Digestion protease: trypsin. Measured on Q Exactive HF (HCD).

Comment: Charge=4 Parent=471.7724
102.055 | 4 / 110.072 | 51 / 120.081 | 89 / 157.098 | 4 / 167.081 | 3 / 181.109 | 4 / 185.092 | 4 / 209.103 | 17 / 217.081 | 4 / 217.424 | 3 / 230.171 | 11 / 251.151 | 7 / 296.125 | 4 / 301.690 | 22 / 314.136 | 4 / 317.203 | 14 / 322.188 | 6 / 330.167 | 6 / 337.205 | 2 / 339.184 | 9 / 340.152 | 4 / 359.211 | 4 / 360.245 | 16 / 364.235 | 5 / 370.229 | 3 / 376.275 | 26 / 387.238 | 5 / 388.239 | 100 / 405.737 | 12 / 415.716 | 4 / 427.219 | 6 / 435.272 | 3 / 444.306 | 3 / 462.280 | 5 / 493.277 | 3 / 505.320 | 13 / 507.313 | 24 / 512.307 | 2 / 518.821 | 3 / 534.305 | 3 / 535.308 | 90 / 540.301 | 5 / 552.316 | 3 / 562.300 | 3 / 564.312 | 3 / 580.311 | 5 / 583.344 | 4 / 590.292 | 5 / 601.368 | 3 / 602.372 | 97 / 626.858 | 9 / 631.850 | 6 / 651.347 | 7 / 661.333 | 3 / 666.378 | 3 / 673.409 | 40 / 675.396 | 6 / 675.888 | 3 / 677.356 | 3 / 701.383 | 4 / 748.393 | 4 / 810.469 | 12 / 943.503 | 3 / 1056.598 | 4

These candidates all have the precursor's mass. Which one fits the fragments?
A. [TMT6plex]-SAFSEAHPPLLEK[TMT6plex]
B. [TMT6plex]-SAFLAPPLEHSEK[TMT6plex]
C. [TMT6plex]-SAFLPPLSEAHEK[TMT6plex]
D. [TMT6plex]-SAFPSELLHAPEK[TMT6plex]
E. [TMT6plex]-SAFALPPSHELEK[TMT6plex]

D, that is, [TMT6plex]-SAFPSELLHAPEK[TMT6plex]. Counting the matched b and y ions gives 6 for A, 6 for B, 6 for C, 15 for D and 6 for E.

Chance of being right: 99%
Annotated peaks: 102.06 = imm E | 110.07 = imm H | 120.08 = imm F | 157.10 = int(PS-CO) | 167.08 = int(PS-H2O) | 181.11 = int(HA-CO) | 185.09 = int(PS) | 209.10 = int(HA) | 217.08 = int(SE) | 230.17 = whole tag | 251.15 = int(LH) | 296.13 = int(PSE-H2O) | 301.69 = y3++ | 314.14 = int(PSE) | 317.20 = b1 | 322.19 = int(LHA) | 330.17 = int(SEL) | 337.21 = y4++ | 360.25 = a2 | 364.24 = int(LLH) | 370.23 = b2-H2O | 376.28 = y1 | 388.24 = b2 | 405.74 = y5++ | 427.22 = int(PSEL) | 435.27 = int(LLHA) | 462.28 = y6++ | 493.28 = int(ELLH) | 505.32 = y2 | 507.31 = a3 | 518.82 = y7++ | 535.31 = b3 | 540.30 = int(PSELL) | 583.34 = y8++ | 602.37 = y3 | 626.86 = y9++ | 666.38 = y10-H2O++ | 673.41 = y4 | 701.38 = b5-H2O | 810.47 = y5 | 943.50 = b7-H2O | 1056.60 = b8-H2O